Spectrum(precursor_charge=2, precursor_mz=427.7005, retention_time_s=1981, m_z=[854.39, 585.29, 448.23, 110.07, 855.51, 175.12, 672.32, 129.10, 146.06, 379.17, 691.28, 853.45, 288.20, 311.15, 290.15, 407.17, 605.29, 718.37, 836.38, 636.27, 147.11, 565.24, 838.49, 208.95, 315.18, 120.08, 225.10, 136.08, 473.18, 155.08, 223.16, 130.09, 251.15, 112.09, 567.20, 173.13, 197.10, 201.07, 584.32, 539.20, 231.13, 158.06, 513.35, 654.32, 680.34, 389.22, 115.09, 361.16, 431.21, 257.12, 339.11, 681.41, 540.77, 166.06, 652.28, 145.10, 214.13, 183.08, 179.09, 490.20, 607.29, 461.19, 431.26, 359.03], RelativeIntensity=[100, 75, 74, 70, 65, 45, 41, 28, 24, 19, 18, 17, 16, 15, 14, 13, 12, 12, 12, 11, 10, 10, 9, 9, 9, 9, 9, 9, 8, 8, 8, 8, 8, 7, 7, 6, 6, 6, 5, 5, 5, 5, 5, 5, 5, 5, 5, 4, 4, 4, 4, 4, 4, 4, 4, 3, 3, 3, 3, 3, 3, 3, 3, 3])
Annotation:
- 175.12: y1 +R
- 288.20: y2 +L
- 448.23: y3 +C[+57.0215]
- 585.29: y4 +H
- 672.32: y5 +S
- 183.08: b2 +[-17.0265]-QA
- 407.17: b4 +SH
- 567.20: b5 +C[+57.0215]
- 431.21: y3-NH3
- 654.32: y5-H2O
- 155.08: a2
- 379.17: a4
- 539.20: a5
- 854.39: p
- 110.07: imm(H)
- 112.09: imm(R-NH3)
Interpretation: [-17.0265]-QASHC[+57.0215]LR
ID confidence: 99%
PTMs: cyclisation to pyroglutamate on the N-terminus and carbamidomethylation on C5 | Molecular formula: C34H55N13O11S | Theoretical neutral mass: 853.3865 Da | Mass error: -0.0 ppm | Neutral mass: 853.386 Da | Residues the ladder does not order: Q1-A2

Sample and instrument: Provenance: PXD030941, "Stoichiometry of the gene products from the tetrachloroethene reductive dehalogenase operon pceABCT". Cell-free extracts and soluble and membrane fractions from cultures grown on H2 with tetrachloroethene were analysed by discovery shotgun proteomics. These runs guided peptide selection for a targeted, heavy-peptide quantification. Sonication lysis, ultracentrifugation into soluble and membrane fractions, RapiGest, reduction/alkylation, Trypsin/LysC digestion, C18 stage tip; nanoLC C18 150 min gradient on Orbitrap Exploris 480, DDA top10 HCD. Enzyme used for proteolysis: trypsin. The mass spectrometer was Orbitrap Exploris 480.